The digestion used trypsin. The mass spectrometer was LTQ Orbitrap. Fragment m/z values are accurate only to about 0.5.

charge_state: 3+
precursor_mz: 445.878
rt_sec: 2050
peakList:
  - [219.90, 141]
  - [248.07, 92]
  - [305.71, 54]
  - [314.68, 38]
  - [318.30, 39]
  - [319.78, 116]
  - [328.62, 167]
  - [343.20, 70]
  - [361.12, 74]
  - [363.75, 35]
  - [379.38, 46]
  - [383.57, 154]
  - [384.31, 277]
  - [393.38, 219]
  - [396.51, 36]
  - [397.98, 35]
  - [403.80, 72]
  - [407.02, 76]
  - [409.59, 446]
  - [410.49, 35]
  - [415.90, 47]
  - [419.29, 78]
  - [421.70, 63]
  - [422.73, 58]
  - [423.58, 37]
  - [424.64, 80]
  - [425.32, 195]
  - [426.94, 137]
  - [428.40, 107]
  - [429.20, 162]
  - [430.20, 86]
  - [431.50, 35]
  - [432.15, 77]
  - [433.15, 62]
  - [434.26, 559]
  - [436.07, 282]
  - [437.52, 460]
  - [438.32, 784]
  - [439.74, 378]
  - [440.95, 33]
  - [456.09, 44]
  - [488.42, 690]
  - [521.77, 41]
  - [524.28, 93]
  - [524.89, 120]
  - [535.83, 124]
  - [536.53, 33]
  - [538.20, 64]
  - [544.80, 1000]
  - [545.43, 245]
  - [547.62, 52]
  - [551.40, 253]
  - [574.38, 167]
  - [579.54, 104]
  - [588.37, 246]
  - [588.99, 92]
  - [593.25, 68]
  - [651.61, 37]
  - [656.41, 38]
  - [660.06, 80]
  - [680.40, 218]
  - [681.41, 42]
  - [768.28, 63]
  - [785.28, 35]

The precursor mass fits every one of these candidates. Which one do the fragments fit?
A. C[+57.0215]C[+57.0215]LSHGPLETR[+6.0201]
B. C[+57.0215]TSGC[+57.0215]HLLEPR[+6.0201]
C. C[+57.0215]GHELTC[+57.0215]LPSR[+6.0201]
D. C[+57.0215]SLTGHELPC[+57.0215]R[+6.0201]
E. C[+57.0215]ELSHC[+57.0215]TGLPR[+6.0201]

Answer: D
b and y ions with a match: 4 for A, 3 for B, 4 for C, 15 for D and 2 for E.

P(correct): 0.99
Annotation: y3(2+) at 219.90, b2 at 248.07, b6-H2O(2+) at 319.78, b6(2+) at 328.62, b3-H2O at 343.20, b3 at 361.12, b7-H2O(2+) at 384.31, b7(2+) at 393.38, y6(2+) at 409.59, y7(2+) at 437.52, y3 at 438.32, y8(2+) at 488.42, y9(2+) at 544.80, y4 at 551.40, y10-H2O(2+) at 579.54, y10(2+) at 588.37, b6 at 656.41, y5 at 680.40, y5 13C at 681.41, b7 at 785.28